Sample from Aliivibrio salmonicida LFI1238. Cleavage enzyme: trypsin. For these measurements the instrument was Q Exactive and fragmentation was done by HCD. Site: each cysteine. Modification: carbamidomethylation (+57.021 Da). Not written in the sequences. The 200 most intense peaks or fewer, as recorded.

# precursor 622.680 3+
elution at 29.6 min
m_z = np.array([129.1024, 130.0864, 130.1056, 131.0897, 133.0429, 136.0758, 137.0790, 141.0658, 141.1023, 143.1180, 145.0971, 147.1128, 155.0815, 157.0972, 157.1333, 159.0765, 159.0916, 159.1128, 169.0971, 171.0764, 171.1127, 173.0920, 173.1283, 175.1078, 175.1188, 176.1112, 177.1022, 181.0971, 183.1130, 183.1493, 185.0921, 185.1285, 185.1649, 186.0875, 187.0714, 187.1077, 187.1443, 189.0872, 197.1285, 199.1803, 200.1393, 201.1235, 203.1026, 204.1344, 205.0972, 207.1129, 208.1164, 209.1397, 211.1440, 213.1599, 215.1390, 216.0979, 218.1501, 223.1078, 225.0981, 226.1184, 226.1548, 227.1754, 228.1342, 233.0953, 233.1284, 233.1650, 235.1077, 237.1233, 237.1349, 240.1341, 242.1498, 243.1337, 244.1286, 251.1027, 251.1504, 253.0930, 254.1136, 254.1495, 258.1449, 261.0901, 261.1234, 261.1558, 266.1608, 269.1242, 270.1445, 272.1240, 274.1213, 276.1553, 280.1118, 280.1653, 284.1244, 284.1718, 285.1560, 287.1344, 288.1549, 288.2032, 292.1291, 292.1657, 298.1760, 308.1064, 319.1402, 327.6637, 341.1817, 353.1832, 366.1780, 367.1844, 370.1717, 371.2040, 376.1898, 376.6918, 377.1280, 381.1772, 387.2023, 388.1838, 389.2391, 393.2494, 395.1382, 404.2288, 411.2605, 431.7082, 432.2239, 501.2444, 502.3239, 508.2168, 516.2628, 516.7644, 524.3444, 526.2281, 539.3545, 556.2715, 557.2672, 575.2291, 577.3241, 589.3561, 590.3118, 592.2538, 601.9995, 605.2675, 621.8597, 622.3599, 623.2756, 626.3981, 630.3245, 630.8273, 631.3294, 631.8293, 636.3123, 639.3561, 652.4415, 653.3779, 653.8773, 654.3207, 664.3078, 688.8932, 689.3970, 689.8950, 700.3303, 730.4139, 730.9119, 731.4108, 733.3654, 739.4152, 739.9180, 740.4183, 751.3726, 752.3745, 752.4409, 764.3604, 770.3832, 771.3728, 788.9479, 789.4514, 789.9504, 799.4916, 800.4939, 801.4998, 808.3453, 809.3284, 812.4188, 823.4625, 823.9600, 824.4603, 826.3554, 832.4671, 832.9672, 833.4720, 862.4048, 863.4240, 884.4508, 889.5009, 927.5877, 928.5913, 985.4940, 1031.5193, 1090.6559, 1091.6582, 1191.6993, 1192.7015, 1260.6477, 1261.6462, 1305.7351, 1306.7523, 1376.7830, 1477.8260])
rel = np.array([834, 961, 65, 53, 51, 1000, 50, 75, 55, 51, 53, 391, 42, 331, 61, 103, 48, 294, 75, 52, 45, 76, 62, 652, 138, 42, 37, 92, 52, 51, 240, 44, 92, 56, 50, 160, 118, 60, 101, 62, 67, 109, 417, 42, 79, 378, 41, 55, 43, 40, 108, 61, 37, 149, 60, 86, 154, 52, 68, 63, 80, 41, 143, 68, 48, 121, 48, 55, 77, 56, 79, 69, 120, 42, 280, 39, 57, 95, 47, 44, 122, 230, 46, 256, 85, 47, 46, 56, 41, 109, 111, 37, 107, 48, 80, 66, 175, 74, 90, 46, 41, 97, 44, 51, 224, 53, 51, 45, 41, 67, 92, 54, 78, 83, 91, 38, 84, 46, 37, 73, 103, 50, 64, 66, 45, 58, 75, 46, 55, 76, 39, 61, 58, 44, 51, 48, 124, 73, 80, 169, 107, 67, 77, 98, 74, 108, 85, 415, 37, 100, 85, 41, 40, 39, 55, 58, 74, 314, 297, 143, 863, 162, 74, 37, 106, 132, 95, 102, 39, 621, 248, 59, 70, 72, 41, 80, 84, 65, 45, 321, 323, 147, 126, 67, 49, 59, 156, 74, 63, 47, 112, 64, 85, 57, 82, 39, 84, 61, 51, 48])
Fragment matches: Imm-Y at 136.0758 | y1-NH3 at 130.0864 | y1-H2O at 129.1024 | a2 at 175.1078 | y7 at 799.4916 | b2 at 203.1026 | y1 at 147.1128 | y15^2 iso1 at 832.9672 | y15^2 at 832.4671 | y13^2 at 739.4152 | y13^2 iso1 at 739.9180 | internal-SV-CO at 159.1128 | y2-H2O at 258.1449 | y2 at 276.1553 | y7 iso1 at 800.4939 | b2-H2O at 185.0921 | b3-H2O at 272.1240 | b12-NH3^2 at 630.8273 | internal-SV at 187.1077 | y8 at 927.5877 | internal-KP at 226.1548 | y15^2 iso2 at 833.4720 | y13^2 iso2 at 740.4183 | internal-TSV-H2O at 270.1445 | y9 at 1090.6559 | internal-TSV at 288.1549 | internal-VT at 201.1235 | internal-TAN at 287.1344 | y11^2 at 653.3779 | internal-IE-CO at 215.1390 | b12-NH3^2 iso1 at 631.3294 | y14^2 iso1 at 789.4514 | y12^2 at 688.8932 | y14^2 at 788.9479 | y3 at 389.2391 | internal-PLSL at 411.2605 | y11^2 iso1 at 653.8773 | y12^2 iso1 at 689.3970 | y10 at 1191.6993 | y11 at 1305.7351 | y15-H2O^2 iso1 at 823.9600 | b12-NH3 at 1260.6477 | internal-PLS at 298.1760 | y15-H2O^2 at 823.4625 | internal-TA at 173.0920 | y5 at 589.3561 | internal-SV-H2O at 169.0971 | y8 iso1 at 928.5913 | b12-NH3^2 iso2 at 631.8293 | internal-TANT at 388.1838 | y15-H2O^2 iso2 at 824.4603 | y1-H2O iso1 at 130.1056 | internal-PLSLI at 524.3444 | y9 iso1 at 1091.6582 | internal-VT-CO at 173.1283 | internal-LI-CO at 199.1803 | internal-NT at 216.0979 | internal-TS at 189.0872 | y7 iso2 at 801.4998 | y13-H2O^2 iso2 at 731.4108 | y10 iso1 at 1192.7015 | internal-AN at 186.0875 | internal-IE at 243.1337 | y13-H2O^2 iso1 at 730.9119 | internal-TA-CO at 145.0971 | y1-NH3 iso1 at 131.0897 | internal-LI at 227.1754 | internal-TS-H2O at 171.0764 | internal-VT-H2O at 183.1130 | internal-PL-CO at 183.1493 | y12 at 1376.7830 | Imm-Y iso1 at 137.0790 | internal-YK at 292.1657 | y13 at 1477.8260 | internal-PLS-H2O at 280.1653 | internal-TAN-H2O at 269.1242 | internal-PL at 211.1440 | a2 iso1 at 176.1112 | internal-TA-H2O at 155.0815 | y12^2 iso2 at 689.8950 | y14^2 iso2 at 789.9504 | b12-NH3 iso1 at 1261.6462 | y13-H2O^2 at 730.4139 | y4 at 502.3239
Shortlist:
* TTSVTANTYKPLSLIEK	0.99
Theoretical neutral mass: 1865.0146 Da; Intensity explained: 57%; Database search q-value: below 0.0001; Order not shown by the fragments: P11-L12